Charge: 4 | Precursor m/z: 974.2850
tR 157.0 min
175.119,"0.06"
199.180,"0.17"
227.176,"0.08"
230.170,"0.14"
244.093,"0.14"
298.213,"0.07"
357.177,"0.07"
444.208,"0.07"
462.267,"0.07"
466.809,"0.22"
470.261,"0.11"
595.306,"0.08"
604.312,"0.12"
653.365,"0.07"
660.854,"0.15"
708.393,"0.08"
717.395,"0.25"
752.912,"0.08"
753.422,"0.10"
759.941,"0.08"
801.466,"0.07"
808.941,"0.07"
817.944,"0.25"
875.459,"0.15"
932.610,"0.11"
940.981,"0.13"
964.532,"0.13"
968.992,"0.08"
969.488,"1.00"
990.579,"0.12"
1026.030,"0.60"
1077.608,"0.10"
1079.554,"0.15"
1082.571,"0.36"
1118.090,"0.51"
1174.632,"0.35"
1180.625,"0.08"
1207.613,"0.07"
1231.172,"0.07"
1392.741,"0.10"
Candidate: ILQDYK[TMT6plex]SLQDIIAILGMDELSEEDK[TMT6plex]LTVSR - 99%
Calculated monoisotopic mass: 3893.1113 Da; Precursor error: -0.1 ppm; Matched intensity: 85%; Backbone bonds with an ion: 20 of 29; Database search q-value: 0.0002; Observed mass: 3893.111 Da; Order not shown by the fragments: Y5-K6, L8-D10, E22-D24, K25-L26, T27-S29
Assigned peaks:
175.119,"0.06" <y1>
199.180,"0.17" <a2>
227.176,"0.08" <b2>
230.170,"0.14" <intact tag>
244.093,"0.14" <internal-QD>
298.213,"0.07" <internal-IIA>
357.177,"0.07" <internal-LQD>
444.208,"0.07" <internal-SLQD>
462.267,"0.07" <y4>
466.809,"0.22" <y6(2+)>
470.261,"0.11" <b4>
595.306,"0.08" <unknown>
604.312,"0.12" <unknown>
653.365,"0.07" <y9(2+)>
660.854,"0.15" <unknown>
708.393,"0.08" <b10-H2O(2+)>
717.395,"0.25" <b10(2+)>
752.912,"0.08" <unknown>
753.422,"0.10" <y11(2+)>
759.941,"0.08" <unknown>
801.466,"0.07" <unknown>
808.941,"0.07" <y12-H2O(2+)>
817.944,"0.25" <y12(2+)>
875.459,"0.15" <y13(2+)>
932.610,"0.11" <y6>
940.981,"0.13" <y14(2+)>
964.532,"0.13" <unknown>
968.992,"0.08" <unknown>
969.488,"1.00" <y15(2+)>
990.579,"0.12" <b6>
1026.030,"0.60" <y16(2+)>
1077.608,"0.10" <b7>
1079.554,"0.15" <unknown>
1082.571,"0.36" <y17(2+)>
1118.090,"0.51" <y18(2+)>
1174.632,"0.35" <y19(2+)>
1180.625,"0.08" <y27(3+)>
1207.613,"0.07" <unknown>
1231.172,"0.07" <y20(2+)>
1392.741,"0.10" <y10>

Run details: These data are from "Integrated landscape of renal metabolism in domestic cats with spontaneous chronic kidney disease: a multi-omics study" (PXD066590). The sample was prepared from Felis catus. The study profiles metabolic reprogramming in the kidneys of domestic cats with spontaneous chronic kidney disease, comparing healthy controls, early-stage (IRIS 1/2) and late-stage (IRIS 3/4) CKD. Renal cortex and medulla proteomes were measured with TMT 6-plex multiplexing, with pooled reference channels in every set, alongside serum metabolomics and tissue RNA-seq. Recorded for this sample: material: kidney medulla. The protein sample was treated with trypsin for digestion. Instrument for these spectra: Orbitrap Fusion Lumos.